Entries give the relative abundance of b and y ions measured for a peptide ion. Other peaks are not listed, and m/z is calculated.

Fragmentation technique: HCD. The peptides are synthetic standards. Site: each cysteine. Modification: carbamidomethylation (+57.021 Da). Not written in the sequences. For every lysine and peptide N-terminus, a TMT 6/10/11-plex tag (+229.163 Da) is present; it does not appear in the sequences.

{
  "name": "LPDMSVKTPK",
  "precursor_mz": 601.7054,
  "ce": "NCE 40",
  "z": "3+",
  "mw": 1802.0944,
  "mz": [343.254, 730.931, 473.328, 624.891, 555.334, 376.276, 574.376, 466.321, 615.370, 559.371, 515.855, 665.894, 682.405, 686.374, 773.406, 931.634, 872.475, 440.307],
  "intensity": [100, 91, 80, 52, 39, 30, 23, 15, 11, 10, 8, 8, 6, 6, 6, 5, 4, 2],
  "ion": ["b1", "y9++", "y2", "y7++", "b3", "y1", "y3", "y4++", "b7++", "y6++", "y5++", "b8++", "y8++", "b4", "b5", "y4", "b6", "b2"]
}

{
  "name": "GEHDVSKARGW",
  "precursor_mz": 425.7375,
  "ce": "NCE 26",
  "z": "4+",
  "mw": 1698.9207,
  "mz": [574.325, 516.811, 467.277, 334.664, 416.234, 277.150, 428.905, 423.761, 384.198, 668.320, 553.293, 262.119, 489.257, 499.284, 642.854, 205.097, 287.192, 404.564, 427.714],
  "intensity": [100, 74, 49, 47, 44, 29, 11, 9, 5, 5, 3, 2, 2, 2, 2, 1, 1, 1, 1],
  "ion": ["y8++", "y7++", "y6++", "b4++", "b2", "b3++", "y9+++", "y5++", "b5++", "b4", "b3", "y2", "y4", "b10+++", "y9++", "y1", "b1", "b7+++", "b6++"]
}

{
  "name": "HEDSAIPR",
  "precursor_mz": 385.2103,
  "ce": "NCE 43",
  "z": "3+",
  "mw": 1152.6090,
  "mz": [367.229, 272.172, 175.119, 184.118, 306.153, 611.299, 543.325, 385.256, 456.293, 496.272, 248.639, 698.331, 349.669, 658.352, 136.589],
  "intensity": [100, 83, 80, 30, 30, 24, 19, 16, 16, 13, 12, 9, 5, 5, 3],
  "ion": ["b1", "y2", "y1", "b1++", "b3++", "b3", "y5", "y3", "y4", "b2", "b2++", "b4", "b4++", "y6", "y2++"]
}

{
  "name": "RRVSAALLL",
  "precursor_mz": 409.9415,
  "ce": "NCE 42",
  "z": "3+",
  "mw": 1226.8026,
  "mz": [421.777, 435.777, 400.259, 132.102, 364.740, 492.319, 870.547, 799.510, 842.546, 245.186, 271.690, 728.473],
  "intensity": [100, 48, 39, 20, 8, 6, 6, 5, 5, 3, 3, 1],
  "ion": ["y8++", "b6++", "b5++", "y1", "b4++", "b7++", "b6", "b5", "y8", "y2", "b2++", "b4"]
}

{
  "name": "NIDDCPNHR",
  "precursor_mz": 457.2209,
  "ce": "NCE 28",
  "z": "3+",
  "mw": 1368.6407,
  "mz": [523.274, 687.351, 262.140, 342.156, 572.324, 457.297, 344.213, 175.119, 426.221, 847.382, 312.178, 683.304, 399.669, 798.331],
  "intensity": [100, 75, 39, 39, 36, 23, 19, 16, 16, 15, 12, 8, 7, 5],
  "ion": ["y4", "b4", "y4++", "y5++", "b3", "b2", "b1", "y1", "y3", "b5", "y2", "y5", "y6++", "y6"]
}

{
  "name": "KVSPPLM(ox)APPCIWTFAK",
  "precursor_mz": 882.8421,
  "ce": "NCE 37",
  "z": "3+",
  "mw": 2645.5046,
  "mz": [540.863, 614.380, 674.868, 695.429, 881.508, 773.529, 594.381, 376.276, 447.313, 649.899, 587.428, 387.268, 686.497, 1251.676, 1080.718, 1348.729, 994.592, 1227.754, 1298.791, 435.794, 484.321, 1154.623, 343.752, 294.218, 698.425, 826.967, 1419.766, 870.581],
  "intensity": [100, 93, 88, 86, 81, 68, 66, 56, 56, 54, 39, 36, 34, 31, 25, 24, 22, 19, 17, 15, 12, 12, 7, 5, 5, 3, 3, 2],
  "ion": ["b6++", "b7++", "y9++", "y4", "y5", "b3", "y3", "y1", "y2", "b8++", "b1", "b3++", "b2", "y8", "b6", "y9", "y6", "b7", "b8", "b4++", "b5++", "y7", "b2++", "b1++", "b9++", "b11++", "y10", "b4"]
}

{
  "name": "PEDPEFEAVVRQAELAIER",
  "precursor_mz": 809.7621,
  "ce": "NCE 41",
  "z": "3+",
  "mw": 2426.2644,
  "mz": [929.505, 571.292, 175.119, 928.997, 797.388, 677.894, 456.266, 601.367, 801.446, 913.960, 815.949, 304.162, 488.283, 1073.499, 944.456, 1127.084, 1144.536, 730.409, 970.502, 1006.020, 417.246, 668.345, 742.415, 849.438, 1062.562],
  "intensity": [100, 75, 61, 46, 29, 17, 14, 14, 9, 8, 7, 6, 6, 6, 5, 5, 5, 4, 4, 4, 3, 3, 3, 2, 2],
  "ion": ["y8", "b3", "y1", "y16++", "b5", "y12++", "b2", "y5", "y7", "b14++", "y14++", "y2", "y4", "b7", "b6", "b18++", "b8", "y6", "b15++", "b16++", "y3", "b4", "y13++", "b13++", "b17++"]
}

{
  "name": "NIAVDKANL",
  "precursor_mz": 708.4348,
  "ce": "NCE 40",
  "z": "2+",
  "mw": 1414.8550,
  "mz": [344.213, 742.430, 528.334, 674.440, 457.297, 627.403, 550.347, 959.572, 642.887, 789.467, 888.535, 585.866, 1072.656],
  "intensity": [100, 61, 60, 53, 49, 26, 20, 18, 16, 15, 13, 11, 10],
  "ion": ["b1", "b5", "b3", "y4", "b2", "b4", "b6++", "y7", "b8++", "y5", "y6", "b7++", "y8"]
}

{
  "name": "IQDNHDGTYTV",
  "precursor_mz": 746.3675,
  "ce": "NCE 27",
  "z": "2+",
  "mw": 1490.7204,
  "mz": [637.304, 555.773, 687.828, 586.340, 476.738, 505.249, 837.442, 952.469, 906.395, 700.383, 219.134, 419.224, 343.254, 382.197, 1110.538, 792.352, 471.313, 540.266, 655.293, 1009.490, 1149.481, 1273.601, 110.071, 483.245, 1021.422],
  "intensity": [100, 93, 79, 33, 30, 26, 21, 15, 13, 10, 8, 7, 6, 6, 6, 4, 2, 2, 2, 2, 2, 2, 1, 1, 1],
  "ion": ["b9++", "b8++", "b10++", "b3", "b6++", "b7++", "b5", "b6", "y8", "b4", "y2", "b5++", "b1", "y3", "b8", "y7", "b2", "y5", "y6", "b7", "y10", "b9", "immonium H", "y4", "y9"]
}

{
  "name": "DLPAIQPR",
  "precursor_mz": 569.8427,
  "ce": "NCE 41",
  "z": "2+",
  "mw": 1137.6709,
  "mz": [626.371, 345.197, 794.488, 458.281, 681.404, 739.455, 272.172, 555.334, 175.119, 867.514, 584.352, 513.314, 400.230, 341.206],
  "intensity": [100, 92, 89, 55, 50, 33, 29, 15, 12, 11, 7, 6, 5, 1],
  "ion": ["b4", "b1", "y7", "b2", "y6", "b5", "y2", "b3", "y1", "b6", "y5", "y4", "y3", "y6++"]
}

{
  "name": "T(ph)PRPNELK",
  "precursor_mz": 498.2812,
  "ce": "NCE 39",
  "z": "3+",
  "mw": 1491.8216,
  "mz": [541.830, 376.276, 829.498, 411.184, 332.673, 489.360, 415.253, 618.402, 732.445, 493.303],
  "intensity": [100, 26, 26, 23, 18, 14, 7, 5, 3, 1],
  "ion": ["y7++", "y1", "y5", "b1", "b3++", "y2", "y5++", "y3", "y4", "y6++"]
}

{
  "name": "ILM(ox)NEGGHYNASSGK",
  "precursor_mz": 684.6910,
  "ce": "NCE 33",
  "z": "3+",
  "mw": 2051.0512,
  "mz": [607.361, 792.441, 549.284, 678.398, 520.329, 955.505, 433.297, 960.502, 687.837, 343.254, 630.816, 376.276, 456.338, 546.785, 723.356, 846.459, 603.374, 603.807, 903.481, 766.872, 725.350, 717.417, 855.409, 1097.561, 478.256, 575.296],
  "intensity": [100, 87, 67, 64, 51, 42, 36, 31, 26, 19, 16, 14, 14, 13, 13, 11, 7, 7, 7, 5, 4, 3, 3, 3, 2, 2],
  "ion": ["y4", "y6", "b8++", "y5", "y3", "y7", "y2", "b7", "b10++", "b1", "b9++", "y1", "b2", "y8++", "b11++", "b5", "b3", "y10++", "b6", "b12++", "y12++", "b4", "y14++", "b8", "y7++", "y9++"]
}